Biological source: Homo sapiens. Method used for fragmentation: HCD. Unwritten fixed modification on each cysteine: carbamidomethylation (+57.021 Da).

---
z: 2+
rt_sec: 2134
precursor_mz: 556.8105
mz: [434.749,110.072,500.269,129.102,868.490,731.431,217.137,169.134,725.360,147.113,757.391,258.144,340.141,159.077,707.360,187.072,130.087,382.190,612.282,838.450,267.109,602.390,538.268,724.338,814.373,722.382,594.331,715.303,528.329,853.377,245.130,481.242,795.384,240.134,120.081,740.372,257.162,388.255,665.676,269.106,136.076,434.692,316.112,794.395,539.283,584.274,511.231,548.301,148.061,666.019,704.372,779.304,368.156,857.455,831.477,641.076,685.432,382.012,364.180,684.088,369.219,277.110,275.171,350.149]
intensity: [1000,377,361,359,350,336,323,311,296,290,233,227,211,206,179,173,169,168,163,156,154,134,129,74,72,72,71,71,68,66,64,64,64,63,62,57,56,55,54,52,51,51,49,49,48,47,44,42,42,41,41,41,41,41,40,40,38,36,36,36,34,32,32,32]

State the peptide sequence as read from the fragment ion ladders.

Precursor m/z 556.8105, charge 2+, neutral mass 1111.606 Da.

y-ion series, C-terminus onward, starting at 19.018 (water plus a proton):
y1 147.113: +128.095 = K
y2 275.171: +128.058 = Q
y3 388.255: +113.084 = L/I
y5 602.390: +214.135 = perhaps L/I + T (order unknown)
y6 731.431: +129.041 = E
y7 868.490: +137.059 = H
From the final y ion to the full peptide (MH+): 244.12 = perhaps F + P, or L/I + M (order unknown)

The b-ion series, read from the N-terminus, with a start of 1.007 (one proton):
b2 245.130: +244.123 = perhaps F + P, or L/I + M (order unknown)
b3 382.190: +137.060 = H
b4 511.231: +129.041 = E
b5 612.282: +101.051 = T
b6 725.360: +113.078 = L/I
b7 838.450: +113.090 = L/I
Remaining mass between the last b ion and MH+ - H2O: 256.15 = perhaps K + Q (order unknown)

What the steps support is <gap 244.123>HETLLQK; they leave the rest open. Each L may be isoleucine.

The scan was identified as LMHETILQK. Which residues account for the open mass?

Gap 244.123 -> LM (244.125)
Its calculated mass is 1111.606 Da, and the precursor gives 1111.606.

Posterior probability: 99%
Matched peaks: 110.072 imm. H; 129.102 y1-H2O; 130.087 y1-NH3; 147.113 y1; 217.137 a2; 245.130 b2; 257.162 y2-H2O; 258.144 y2-NH3; 267.109 internal HE; 269.106 internal MH; 275.171 y2; 350.149 internal HET-H2O; 364.180 b3-H2O; 368.156 internal HET; 382.190 b3; 388.255 y3; 434.749 y7++; 481.242 internal HETI; 500.269 y8++; 511.231 b4; 548.301 prec-NH3++; 602.390 y5; 612.282 b5; 707.360 b6-H2O; 725.360 b6; 731.431 y6; 838.450 b7; 868.490 y7